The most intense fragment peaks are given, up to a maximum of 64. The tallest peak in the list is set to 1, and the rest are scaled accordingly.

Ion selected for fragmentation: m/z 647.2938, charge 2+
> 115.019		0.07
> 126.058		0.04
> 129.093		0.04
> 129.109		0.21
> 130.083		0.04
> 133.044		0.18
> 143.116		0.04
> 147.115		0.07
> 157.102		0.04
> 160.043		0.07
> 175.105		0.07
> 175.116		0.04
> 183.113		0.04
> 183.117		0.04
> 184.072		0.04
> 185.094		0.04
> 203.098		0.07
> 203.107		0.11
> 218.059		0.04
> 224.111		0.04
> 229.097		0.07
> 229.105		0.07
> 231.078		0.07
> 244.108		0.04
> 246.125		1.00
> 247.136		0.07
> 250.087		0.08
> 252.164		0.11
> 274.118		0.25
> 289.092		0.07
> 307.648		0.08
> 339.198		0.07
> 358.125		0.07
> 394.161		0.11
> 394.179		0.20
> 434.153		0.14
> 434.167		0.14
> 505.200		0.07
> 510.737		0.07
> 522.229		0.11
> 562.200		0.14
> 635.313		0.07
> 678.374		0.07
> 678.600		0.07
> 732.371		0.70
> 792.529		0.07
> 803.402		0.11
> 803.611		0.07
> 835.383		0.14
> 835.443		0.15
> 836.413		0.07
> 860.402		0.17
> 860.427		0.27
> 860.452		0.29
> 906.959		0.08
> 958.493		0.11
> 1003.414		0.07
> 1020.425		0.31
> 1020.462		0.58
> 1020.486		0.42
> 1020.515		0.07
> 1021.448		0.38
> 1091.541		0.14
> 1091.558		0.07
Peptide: C(cam)LC(cam)GAPLQSC(cam)K
P(correct): 99%
Precursor error: +4.2 ppm | Intensity explained: 48% | Cleavages seen: 8 of 10 | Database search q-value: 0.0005 | Measured neutral mass: 1292.573 Da | Order not fixed by the main ion series: C1-L2, S9-C10
Ion assignments:
147.115	y1 +K
394.179	y3 +SC(cam)
522.229	y4 +Q
635.313	y5 +L
732.371	y6 +P
803.402	y7 +A
860.427	y8 +G
1020.462	y9 +C(cam)
510.737	y9^2
274.118	b2 +C(cam)L
434.153	b3 +C(cam)
562.200	b5 +GA
130.083	y1-17
505.200	y4-17
1003.414	y9-17
133.044	a1
246.125	a2
218.059	int. C(cam)G
289.092	int. C(cam)GA
339.198	int. PLQ

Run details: The specimen is from Vitis vinifera. Digestion was done with trypsin. Note that the instrument was TripleTOF 6600.